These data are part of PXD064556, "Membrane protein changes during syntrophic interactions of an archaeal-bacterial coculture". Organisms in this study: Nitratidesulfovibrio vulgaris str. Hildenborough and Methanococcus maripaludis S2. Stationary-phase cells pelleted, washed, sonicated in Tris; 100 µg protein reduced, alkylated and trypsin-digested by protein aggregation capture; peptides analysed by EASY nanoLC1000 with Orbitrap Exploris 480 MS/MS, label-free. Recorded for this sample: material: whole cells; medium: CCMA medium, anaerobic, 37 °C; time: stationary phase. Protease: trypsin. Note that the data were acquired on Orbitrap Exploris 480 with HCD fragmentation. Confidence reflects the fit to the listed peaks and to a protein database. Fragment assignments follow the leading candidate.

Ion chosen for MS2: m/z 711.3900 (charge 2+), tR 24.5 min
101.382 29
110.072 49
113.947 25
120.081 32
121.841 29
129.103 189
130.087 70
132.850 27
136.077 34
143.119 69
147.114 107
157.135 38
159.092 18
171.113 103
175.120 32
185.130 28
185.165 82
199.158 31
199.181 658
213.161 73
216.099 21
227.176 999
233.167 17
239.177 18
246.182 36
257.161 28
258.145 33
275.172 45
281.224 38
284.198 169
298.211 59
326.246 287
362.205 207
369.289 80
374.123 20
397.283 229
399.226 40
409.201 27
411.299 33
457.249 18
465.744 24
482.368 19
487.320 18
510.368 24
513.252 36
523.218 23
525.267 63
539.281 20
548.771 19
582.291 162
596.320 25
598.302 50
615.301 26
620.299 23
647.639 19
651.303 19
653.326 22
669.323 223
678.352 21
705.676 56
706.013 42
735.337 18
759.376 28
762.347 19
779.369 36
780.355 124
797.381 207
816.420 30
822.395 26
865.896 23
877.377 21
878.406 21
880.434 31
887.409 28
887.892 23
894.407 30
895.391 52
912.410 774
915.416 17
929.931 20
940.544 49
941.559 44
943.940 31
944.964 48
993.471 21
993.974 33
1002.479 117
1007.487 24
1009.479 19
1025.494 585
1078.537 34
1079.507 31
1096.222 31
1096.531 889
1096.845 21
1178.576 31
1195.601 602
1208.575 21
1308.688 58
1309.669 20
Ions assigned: 129.10 y1-H2O, 130.09 y1-NH3, 136.08 immonium Y, 143.12 int(VA-CO), 147.11 y1, 157.14 int(AI-CO), 171.11 int(VA), 185.13 int(AI), 185.17 int(LV-CO), 199.18 a2, 213.16 int(LV), 216.10 int(QS), 227.18 b2, 257.16 y2-H2O, 258.15 y2-NH3, 275.17 y2, 284.20 int(LVA), 326.25 b3, 362.21 y3, 369.29 a4, 397.28 b4, 399.23 int(VAID), 482.37 a5, 510.37 b5, 513.25 y9^2, 525.27 y4, 548.77 y10^2, 582.29 y5, 598.30 y11^2, 669.32 y6, 779.37 y7-H2O, 780.36 y7-NH3, 797.38 y7, 894.41 y8-H2O, 895.39 y8-NH3, 912.41 y8, 1007.49 y9-H2O, 1025.49 y9, 1079.51 y10-NH3, 1096.53 y10, 1178.58 y11-NH3, 1195.60 y11, 1308.69 y12
Interpretation: ILVAIDQSGYSQK
Est. probability: 99%
Chemical formula: C63H104N16O21 | Monoisotopic mass: 1420.7562 Da | Error: +6.5 ppm | Share of listed intensity explained: 82% | Bond coverage: 12 of 12 | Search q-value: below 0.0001 | Precursor neutral mass: 1420.765 Da | Order not shown by the fragments: none